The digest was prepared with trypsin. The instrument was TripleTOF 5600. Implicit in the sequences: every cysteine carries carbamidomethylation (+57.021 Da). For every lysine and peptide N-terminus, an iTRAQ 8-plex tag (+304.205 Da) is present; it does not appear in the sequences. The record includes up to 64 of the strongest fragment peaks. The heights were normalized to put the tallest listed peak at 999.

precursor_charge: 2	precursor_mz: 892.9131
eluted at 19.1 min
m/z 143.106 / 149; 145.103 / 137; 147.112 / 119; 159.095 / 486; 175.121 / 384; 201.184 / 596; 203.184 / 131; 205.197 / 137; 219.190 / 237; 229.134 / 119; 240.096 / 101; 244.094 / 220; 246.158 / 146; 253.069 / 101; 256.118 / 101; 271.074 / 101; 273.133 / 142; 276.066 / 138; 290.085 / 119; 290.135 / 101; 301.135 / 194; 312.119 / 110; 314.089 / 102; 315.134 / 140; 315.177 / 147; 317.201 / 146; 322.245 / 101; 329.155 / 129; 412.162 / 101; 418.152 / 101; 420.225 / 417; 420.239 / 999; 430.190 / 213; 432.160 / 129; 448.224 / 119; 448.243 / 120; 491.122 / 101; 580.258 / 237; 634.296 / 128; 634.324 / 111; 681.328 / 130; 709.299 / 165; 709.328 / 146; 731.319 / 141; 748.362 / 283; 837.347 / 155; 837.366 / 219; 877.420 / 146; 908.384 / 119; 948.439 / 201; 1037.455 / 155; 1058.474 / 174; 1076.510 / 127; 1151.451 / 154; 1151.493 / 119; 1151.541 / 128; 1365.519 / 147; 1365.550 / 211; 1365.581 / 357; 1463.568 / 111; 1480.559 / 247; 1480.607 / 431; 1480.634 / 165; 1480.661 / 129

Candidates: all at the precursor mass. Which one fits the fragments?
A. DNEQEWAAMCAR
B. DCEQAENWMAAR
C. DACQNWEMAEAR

B; DCEQAENWMAAR.

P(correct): 0.99
Peak labels: 420.239 (b1) | 159.095 (Imm-W) | 175.121 (y1) | 1365.581 (y11) | 748.362 (y6) | 837.366 (b4) | 430.190 (y7-H2O++) | 948.439 (y8) | 1058.474 (y9-H2O) | 1037.455 (b6) | 246.158 (y2) | 317.201 (y3) | 709.328 (b3) | 877.420 (y7) | 731.319 (y6-NH3) | 315.134 (internal-AEN) | 681.328 (a3) | 1076.510 (y9) | 448.243 (y4) | 1151.493 (b7) | 229.134 (y2-NH3) | 634.324 (y5)